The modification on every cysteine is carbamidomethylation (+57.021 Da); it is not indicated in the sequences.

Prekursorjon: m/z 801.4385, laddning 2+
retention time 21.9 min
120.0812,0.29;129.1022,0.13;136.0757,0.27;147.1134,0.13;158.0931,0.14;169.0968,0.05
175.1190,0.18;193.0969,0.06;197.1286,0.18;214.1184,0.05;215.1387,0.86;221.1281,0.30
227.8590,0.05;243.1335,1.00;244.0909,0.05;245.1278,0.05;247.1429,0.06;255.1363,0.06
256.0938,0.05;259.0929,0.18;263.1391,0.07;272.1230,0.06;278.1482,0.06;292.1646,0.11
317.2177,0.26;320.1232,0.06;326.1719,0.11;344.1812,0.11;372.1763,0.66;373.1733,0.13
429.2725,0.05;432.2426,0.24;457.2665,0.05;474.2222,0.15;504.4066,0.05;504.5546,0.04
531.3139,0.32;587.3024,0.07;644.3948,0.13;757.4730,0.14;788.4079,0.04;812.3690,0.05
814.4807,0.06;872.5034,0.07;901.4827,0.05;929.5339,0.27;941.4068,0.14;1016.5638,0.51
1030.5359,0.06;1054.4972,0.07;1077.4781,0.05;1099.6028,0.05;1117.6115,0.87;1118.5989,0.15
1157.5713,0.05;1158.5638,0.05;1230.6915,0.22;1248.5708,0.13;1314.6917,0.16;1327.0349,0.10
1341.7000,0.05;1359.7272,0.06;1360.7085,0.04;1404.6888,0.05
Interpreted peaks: y1 (147.1134) | y3 (317.2177) | y4 (432.2426) | y5 (531.3139) | y6 (644.3948) | y7 (757.4730) | y8 (872.5034) | y9 (929.5339) | y10 (1016.5638) | y11 (1117.6115) | y12 (1230.6915) | y13 (1359.7272) | b2 (243.1335) | b3 (372.1763) | y1-H2O (129.1022) | y11-H2O (1099.6028) | y13-H2O (1341.7000) | a2 (215.1387) | a3 (344.1812) | internal-EE (259.0929) | internal-VDG (272.1230) | internal-SGDL (373.1733)
Potential peptides:
1) LEEITSGDLIVDGLK	confident, 99%
PTMs: none
Molecular formula: C70H120N16O26
Calculated monoisotopic mass: 1600.8560 Da
Precursor error: +4.0 ppm
Explained intensity: 62%
Cleavages seen: 12 of 14
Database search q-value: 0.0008
Precursor neutral mass: 1600.862 Da
Order not fixed by the main ion series: L1-E2, G13-L14

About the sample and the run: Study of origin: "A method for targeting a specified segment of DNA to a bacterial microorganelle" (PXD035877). The sample is from Escherichia coli. Conditions of this sample: strain: JW0336 (Keio collection, lacI deletion); material: affinity-purified Pdu microcompartments; treatment: L-arabinose induction; dose: 0.4% L-arabinose; time: 1 h induction; medium: M9 minimal medium with 0.2% glucose; extract: SDS-PAGE gel band tryptic digest; method: nanoLC C18, solariX XR FT-ICR, HCD MS/MS. enzyme=trypsin. Ion dissociation was performed by HCD.